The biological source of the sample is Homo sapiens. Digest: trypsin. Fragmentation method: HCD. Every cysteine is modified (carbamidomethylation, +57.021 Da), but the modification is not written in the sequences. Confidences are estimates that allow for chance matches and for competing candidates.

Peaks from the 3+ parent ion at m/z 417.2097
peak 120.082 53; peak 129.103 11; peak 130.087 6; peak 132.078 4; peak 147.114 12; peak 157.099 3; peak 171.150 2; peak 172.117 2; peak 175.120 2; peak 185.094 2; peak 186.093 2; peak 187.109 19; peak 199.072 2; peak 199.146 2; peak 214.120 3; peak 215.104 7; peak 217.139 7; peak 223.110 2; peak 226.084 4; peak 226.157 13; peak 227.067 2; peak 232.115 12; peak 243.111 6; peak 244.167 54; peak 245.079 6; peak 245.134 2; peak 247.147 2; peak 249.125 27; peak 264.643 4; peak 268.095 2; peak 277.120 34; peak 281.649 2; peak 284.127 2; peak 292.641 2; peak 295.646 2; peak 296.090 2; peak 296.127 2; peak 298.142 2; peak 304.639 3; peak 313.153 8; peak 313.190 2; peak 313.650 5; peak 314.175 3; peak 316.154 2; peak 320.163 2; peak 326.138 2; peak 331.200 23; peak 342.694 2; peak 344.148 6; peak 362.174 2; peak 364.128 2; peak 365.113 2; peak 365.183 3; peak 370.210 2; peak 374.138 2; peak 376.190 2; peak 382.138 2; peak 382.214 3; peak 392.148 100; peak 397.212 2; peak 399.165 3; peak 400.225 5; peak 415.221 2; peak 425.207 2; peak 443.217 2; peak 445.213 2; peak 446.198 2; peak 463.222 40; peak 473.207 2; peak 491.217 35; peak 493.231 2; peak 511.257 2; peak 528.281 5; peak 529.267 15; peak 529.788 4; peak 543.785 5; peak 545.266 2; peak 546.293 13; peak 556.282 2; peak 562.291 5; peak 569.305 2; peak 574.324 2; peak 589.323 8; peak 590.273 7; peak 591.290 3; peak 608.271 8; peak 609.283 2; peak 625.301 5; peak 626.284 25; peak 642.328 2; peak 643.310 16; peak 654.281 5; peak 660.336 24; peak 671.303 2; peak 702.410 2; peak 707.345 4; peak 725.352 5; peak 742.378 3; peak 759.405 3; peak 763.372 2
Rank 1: FEDVVNQSSPK
How sure: 99%
Mass error: +6.9 ppm
Intensity explained: 73%
Source protein: Nucleolysin TIAR (TIAL1, Q01085)
Neutral mass: 1248.607 Da
Order not fixed by the main ion series: F1-E2, Q7-S8
Explained peaks: 147.114 = y(1) +K, 244.167 = y(2) +P, 331.200 = y(3) +S, 546.293 = y(5) +QS, 660.336 = y(6) +N, 759.405 = y(7) +V, 277.120 = b(2) +FE, 392.148 = b(3) +D, 491.217 = b(4) +V, 129.103 = y(1)-H2O, 130.087 = y(1)-NH3, 226.157 = y(2)-H2O, 313.190 = y(3)-H2O, 314.175 = y(3)-NH3, 157.099 = y(3)-H2O 2+, 400.225 = y(4)-H2O, 528.281 = y(5)-H2O, 529.267 = y(5)-NH3, 264.643 = y(5)-H2O 2+, 642.328 = y(6)-H2O, 643.310 = y(6)-NH3, 742.378 = y(7)-NH3, 374.138 = b(3)-H2O, 473.207 = b(4)-H2O, 249.125 = a(2), 463.222 = a(4), 171.150 = internal VV-CO, 185.094 = internal SP, 187.109 = internal DV-CO, 199.146 = internal VV, 214.120 = internal VN, 215.104 = internal DV, 227.067 = internal ED-H2O, 243.111 = internal NQ, 245.079 = internal ED, 326.138 = internal EDV-H2O, 344.148 = internal EDV, 443.217 = internal EDVV, 120.082 = immonium F